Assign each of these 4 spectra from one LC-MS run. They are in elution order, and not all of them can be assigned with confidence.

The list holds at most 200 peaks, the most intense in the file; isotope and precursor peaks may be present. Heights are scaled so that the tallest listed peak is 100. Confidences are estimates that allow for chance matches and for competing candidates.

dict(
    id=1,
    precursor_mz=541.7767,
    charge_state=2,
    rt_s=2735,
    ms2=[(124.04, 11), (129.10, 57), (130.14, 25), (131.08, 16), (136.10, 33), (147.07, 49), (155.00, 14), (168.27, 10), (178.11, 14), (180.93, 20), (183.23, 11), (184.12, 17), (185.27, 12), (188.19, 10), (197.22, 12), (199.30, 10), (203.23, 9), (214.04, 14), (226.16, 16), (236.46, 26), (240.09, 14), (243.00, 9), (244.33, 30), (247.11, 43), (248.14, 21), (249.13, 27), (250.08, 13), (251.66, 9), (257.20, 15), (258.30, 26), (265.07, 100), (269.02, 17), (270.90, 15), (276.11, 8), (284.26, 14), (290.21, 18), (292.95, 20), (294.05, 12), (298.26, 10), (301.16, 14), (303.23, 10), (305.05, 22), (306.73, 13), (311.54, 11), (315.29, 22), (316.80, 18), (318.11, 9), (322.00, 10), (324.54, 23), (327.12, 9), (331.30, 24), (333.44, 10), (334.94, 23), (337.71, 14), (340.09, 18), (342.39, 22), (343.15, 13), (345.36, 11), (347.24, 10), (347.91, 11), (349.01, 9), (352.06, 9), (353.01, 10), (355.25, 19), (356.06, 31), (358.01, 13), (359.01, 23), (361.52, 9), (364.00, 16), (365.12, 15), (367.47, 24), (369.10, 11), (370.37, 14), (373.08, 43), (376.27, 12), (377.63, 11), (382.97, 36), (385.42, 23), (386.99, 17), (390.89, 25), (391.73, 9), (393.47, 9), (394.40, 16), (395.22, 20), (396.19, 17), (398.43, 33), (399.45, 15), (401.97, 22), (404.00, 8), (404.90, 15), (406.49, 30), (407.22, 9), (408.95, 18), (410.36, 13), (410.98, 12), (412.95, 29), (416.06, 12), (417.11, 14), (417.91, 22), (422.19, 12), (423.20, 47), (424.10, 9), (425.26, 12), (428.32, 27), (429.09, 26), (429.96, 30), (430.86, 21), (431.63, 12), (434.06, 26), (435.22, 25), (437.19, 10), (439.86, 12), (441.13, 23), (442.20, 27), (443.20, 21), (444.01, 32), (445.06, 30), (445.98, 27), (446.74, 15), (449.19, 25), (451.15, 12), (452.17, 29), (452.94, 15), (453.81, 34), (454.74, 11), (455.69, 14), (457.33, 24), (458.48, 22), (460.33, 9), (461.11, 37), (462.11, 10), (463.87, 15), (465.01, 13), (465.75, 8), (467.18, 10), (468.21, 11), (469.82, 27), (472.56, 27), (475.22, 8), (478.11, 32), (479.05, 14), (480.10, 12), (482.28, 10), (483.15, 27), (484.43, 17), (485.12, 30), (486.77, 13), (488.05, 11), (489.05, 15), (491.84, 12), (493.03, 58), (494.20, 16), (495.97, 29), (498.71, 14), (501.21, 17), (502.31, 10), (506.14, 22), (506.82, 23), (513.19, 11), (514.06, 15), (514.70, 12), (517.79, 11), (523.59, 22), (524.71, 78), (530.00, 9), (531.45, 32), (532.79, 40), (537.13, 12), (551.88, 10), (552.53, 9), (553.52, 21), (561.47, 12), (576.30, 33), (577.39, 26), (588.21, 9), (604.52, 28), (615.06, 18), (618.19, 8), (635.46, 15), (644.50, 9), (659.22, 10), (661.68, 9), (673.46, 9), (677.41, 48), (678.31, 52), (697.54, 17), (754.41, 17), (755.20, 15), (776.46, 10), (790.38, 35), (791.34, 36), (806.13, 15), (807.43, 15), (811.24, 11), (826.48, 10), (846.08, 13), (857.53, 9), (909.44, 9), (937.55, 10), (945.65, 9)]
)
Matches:
1. EYITDKADK (0.98)
Matched intensity: 12%
Stretches of unproven order: E1-Y2, K6-D8
Fragment assignments:
mz,ion
265.07,a2
129.10,y1-H2O
147.07,y1
677.41,y6
532.79,parent-H2O^2+
461.11,y4
790.38,y7
136.10,Imm-Y
576.30,y5
462.11,y4 13C

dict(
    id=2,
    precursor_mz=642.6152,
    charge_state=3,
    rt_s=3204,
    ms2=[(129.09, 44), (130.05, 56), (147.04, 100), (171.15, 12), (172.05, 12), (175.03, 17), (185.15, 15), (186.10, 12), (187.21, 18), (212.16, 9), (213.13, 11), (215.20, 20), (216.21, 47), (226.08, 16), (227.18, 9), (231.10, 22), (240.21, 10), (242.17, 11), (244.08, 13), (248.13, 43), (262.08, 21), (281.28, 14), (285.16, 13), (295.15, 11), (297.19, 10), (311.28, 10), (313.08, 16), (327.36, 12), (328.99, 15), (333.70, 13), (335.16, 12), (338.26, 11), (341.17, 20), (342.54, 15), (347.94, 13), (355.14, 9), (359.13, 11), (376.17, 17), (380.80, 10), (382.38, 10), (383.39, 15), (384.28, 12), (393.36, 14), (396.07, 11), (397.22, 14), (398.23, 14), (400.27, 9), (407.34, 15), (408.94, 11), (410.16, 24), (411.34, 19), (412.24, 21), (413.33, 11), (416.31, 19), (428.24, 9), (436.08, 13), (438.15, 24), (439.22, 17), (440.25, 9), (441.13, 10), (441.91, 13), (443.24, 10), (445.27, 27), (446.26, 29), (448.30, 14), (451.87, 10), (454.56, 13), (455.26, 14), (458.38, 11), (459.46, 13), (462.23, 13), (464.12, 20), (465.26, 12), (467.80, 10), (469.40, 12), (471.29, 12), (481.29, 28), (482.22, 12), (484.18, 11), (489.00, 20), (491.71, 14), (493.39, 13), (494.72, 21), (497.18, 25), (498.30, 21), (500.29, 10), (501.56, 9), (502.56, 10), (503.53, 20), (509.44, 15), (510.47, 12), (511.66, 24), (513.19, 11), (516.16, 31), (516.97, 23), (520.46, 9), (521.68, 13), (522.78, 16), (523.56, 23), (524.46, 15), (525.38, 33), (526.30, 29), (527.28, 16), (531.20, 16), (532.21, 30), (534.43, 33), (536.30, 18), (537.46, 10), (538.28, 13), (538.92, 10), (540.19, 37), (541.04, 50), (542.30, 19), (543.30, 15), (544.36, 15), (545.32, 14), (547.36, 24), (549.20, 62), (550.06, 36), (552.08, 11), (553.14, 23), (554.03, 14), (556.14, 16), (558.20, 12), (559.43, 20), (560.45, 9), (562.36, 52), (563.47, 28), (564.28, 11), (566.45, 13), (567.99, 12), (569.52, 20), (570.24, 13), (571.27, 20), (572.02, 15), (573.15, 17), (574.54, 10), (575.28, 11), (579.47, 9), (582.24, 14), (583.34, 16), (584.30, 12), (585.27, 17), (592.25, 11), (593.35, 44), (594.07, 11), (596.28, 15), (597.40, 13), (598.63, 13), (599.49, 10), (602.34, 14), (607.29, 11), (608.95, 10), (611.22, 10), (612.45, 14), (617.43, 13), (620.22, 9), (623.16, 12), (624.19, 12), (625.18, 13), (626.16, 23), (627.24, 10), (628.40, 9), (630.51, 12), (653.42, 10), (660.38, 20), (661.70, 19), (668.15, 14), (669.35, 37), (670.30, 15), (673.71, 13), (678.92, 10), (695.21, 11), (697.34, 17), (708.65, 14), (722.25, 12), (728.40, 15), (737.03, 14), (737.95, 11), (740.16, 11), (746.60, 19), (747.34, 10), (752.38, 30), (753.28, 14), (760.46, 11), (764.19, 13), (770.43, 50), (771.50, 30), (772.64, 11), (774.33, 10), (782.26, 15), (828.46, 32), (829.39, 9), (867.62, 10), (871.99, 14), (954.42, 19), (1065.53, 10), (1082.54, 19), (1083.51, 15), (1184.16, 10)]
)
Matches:
1. KPENAETPSQT(+79.97)SQEATQ (0.70)
2. KPENAETPSQTS(+79.97)QEATQ (0.25)
The site of the modification is ambiguous.
Fragment assignments, assuming the first:
mz,ion
147.04,y1
130.05,y1-NH3
770.43,b7
129.09,y1-H2O
248.13,y2
540.19,b5
669.35,b6
771.50,b7 13C
752.38,b7-H2O
1082.54,b10
954.42,b9
1083.51,b10 13C
670.30,b6 13C
753.28,b7-H2O 13C
448.30,y4
355.14,b3

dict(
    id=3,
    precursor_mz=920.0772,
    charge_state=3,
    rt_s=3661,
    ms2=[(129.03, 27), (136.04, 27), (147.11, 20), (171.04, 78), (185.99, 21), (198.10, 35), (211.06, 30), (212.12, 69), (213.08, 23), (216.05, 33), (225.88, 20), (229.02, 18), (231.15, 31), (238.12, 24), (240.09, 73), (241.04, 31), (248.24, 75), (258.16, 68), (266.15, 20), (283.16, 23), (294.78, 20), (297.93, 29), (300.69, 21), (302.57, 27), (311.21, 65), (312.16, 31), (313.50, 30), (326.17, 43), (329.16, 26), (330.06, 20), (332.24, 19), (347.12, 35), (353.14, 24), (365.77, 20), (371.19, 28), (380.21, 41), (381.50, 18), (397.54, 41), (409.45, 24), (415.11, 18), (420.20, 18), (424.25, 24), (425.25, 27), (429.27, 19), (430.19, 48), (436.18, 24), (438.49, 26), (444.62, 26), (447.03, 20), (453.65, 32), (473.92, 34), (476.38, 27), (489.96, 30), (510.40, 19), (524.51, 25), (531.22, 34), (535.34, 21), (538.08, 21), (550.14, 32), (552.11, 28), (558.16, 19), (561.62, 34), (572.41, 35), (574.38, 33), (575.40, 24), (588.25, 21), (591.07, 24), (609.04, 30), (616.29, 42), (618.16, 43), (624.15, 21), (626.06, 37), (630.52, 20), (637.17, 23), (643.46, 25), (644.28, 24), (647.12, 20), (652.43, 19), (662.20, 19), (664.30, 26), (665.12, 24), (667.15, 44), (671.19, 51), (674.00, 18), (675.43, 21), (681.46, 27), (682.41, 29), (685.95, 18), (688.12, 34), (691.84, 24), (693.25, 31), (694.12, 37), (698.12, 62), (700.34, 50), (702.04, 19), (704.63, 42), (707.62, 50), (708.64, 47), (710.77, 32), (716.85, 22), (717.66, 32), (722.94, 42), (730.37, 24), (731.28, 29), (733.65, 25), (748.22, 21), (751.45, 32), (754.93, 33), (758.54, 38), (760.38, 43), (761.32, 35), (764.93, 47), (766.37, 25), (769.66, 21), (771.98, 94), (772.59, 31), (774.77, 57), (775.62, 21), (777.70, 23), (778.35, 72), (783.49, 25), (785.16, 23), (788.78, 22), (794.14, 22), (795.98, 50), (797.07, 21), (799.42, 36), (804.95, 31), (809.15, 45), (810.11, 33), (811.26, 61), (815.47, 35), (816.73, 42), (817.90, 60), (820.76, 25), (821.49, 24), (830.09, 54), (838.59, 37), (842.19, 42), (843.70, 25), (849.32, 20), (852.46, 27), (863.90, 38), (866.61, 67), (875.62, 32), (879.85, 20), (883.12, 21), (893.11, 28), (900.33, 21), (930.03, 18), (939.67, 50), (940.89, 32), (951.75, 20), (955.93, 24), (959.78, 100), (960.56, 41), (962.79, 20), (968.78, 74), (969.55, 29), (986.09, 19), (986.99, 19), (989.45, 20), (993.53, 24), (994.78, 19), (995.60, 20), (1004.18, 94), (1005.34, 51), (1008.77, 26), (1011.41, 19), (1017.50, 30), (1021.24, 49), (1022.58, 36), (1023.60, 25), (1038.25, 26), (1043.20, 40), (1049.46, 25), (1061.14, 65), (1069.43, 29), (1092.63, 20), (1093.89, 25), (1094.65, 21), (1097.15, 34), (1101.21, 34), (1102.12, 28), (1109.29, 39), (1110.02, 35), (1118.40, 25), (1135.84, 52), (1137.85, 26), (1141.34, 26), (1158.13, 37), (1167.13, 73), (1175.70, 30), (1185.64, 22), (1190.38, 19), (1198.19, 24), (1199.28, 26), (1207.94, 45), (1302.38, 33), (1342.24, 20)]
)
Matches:
1. LGSAPNNAGEDSDNNSIRTTST(+79.97)NNTK (0.45)
2. LGSAPNNAGEDSDNNSIRTTS(+79.97)TNNTK (0.20)
3. LGSAPNNAGEDSDNNS(+79.97)IRTTSTNNTK (0.10)
4. LGSAPNNAGEDSDNNSIRTTSTNNT(+79.97)K (0.10)
The site of the modification is ambiguous.
Fragment assignments, assuming the first:
mz,ion
171.04,b2
248.24,y2
1167.13,y21^2+
258.16,b3
1110.02,y20^2+
772.59,b16^2+
1017.50,y18^2+
476.38,y4
1199.28,b23^2+
329.16,b4
147.11,y1

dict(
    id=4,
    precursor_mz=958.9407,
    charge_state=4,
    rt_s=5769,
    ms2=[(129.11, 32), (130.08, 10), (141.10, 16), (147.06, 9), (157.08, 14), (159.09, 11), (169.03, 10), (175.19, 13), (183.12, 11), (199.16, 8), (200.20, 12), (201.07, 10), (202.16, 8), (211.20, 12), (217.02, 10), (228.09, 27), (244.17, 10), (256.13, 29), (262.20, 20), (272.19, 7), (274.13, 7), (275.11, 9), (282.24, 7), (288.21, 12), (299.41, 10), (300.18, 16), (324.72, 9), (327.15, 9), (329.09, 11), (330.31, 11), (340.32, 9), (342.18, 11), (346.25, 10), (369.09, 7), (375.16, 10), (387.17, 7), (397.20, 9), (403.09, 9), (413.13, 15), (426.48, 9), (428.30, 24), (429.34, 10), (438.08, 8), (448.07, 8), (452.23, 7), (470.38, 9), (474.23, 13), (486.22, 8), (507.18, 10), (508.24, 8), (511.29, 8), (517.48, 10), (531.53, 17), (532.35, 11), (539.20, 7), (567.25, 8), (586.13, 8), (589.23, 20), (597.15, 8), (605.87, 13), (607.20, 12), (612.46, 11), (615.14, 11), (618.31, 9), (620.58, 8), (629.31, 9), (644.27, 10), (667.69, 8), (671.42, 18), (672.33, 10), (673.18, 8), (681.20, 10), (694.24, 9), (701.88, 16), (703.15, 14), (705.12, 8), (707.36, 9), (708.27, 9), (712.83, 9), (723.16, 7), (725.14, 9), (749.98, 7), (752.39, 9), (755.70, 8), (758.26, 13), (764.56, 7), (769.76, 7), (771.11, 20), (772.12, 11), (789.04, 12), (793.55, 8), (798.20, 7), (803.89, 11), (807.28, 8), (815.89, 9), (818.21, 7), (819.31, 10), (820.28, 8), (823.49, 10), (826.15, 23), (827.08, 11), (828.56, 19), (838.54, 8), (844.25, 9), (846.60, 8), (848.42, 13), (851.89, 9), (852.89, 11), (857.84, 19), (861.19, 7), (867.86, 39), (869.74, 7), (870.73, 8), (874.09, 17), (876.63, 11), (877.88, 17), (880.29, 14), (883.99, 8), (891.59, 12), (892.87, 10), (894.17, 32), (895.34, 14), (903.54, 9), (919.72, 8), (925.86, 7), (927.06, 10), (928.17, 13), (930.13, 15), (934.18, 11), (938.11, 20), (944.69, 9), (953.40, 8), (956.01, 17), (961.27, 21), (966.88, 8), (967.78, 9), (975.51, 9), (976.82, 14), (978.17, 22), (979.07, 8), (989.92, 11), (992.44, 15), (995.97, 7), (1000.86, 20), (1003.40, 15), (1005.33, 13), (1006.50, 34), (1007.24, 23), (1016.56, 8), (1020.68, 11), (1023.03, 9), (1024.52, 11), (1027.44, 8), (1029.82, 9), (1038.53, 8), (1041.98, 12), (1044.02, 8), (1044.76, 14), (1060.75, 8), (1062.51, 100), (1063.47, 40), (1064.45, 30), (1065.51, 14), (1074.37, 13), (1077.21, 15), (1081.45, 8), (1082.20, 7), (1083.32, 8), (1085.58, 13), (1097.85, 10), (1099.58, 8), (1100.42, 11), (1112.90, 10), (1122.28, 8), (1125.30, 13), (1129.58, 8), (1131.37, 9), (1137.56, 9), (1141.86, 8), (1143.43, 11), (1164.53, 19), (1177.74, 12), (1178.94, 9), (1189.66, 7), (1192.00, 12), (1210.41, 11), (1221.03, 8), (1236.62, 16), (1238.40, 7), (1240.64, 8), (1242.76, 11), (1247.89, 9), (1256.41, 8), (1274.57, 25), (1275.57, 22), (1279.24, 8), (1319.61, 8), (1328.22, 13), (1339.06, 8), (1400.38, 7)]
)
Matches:
1. VSSAFNITDENSGESGGKGEIKSPS(+79.97)PDPASLSSESER (0.50)
2. VSSAFNITDENSGESGGKGEIKS(+79.97)PSPDPASLSSESER (0.35)
The site of the modification is ambiguous.
Fragment assignments, assuming the first:
mz,ion
1062.51,y10
1063.47,y10 13C
1006.50,y30-H3PO4^3+
894.17,y8
1274.57,y12
1275.57,y12 13C
895.34,y8 13C
175.19,y1
1328.22,y26^2+
607.20,y5
159.09,a2
694.24,y6
807.28,y7
1279.24,y26-H3PO4^2+
919.72,b19^2+
764.56,y15-H3PO4^2+
274.13,b3

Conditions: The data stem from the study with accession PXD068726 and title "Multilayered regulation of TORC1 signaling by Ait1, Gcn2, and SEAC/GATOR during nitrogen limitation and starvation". This sample is of Saccharomyces cerevisiae origin. The study examines how the TORC1 regulators Ait1, Gcn2 and SEAC/GATOR tune TORC1 signalling in budding yeast as cells shift from glutamine to proline medium and then to complete nitrogen starvation. Phosphoproteomics, with total protein measured from the enrichment flow-through, is compared across mutant strains and nitrogen conditions. The digestion used trypsin. Instrument = Orbitrap Fusion Lumos. Expect fragment mass errors of up to 0.5 m/z.